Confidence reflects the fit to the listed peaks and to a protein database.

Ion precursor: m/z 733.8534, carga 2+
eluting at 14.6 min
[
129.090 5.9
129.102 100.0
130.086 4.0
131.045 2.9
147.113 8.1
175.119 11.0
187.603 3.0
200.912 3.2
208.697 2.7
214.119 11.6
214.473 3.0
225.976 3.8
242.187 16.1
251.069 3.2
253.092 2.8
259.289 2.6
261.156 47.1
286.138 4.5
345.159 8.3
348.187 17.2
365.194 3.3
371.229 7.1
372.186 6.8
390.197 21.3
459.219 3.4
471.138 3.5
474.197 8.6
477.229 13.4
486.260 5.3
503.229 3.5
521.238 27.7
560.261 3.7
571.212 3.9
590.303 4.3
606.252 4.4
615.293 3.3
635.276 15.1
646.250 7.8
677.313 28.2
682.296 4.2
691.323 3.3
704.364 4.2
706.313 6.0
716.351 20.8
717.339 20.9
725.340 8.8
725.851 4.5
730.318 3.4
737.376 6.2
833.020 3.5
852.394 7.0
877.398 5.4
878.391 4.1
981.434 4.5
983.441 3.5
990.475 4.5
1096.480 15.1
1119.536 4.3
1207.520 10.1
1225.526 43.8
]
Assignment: LKEDEDFIESNK (prob. 99%)
Molecular formula: C63H99N15O25; Precursor error: -1.0 ppm; Intensity explained: 60%; Cleavages seen: 11 of 11; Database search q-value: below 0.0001; Observed mass: 1465.692 Da; Stretches of unproven order: none
Explained peaks: 129.10: y1-H2O | 130.09: y1-NH3 | 147.11: y1 | 242.19: b2 | 261.16: y2 | 348.19: y3 | 371.23: b3 | 459.22: y4-H2O | 477.23: y4 | 486.26: b4 | 560.26: b9++ | 590.30: y5 | 615.29: b5 | 677.31: y11++ | 725.34: prec-NH3++ | 730.32: b6 | 737.38: y6 | 852.39: y7 | 877.40: b7 | 981.43: y8 | 990.48: b8 | 1096.48: y9 | 1119.54: b9 | 1207.52: y10-H2O | 1225.53: y10

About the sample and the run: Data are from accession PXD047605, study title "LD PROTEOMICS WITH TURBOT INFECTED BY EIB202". Taxon: Scophthalmus maximus. Protease used: trypsin. Fragmentation: HCD; instrument: Q Exactive HF.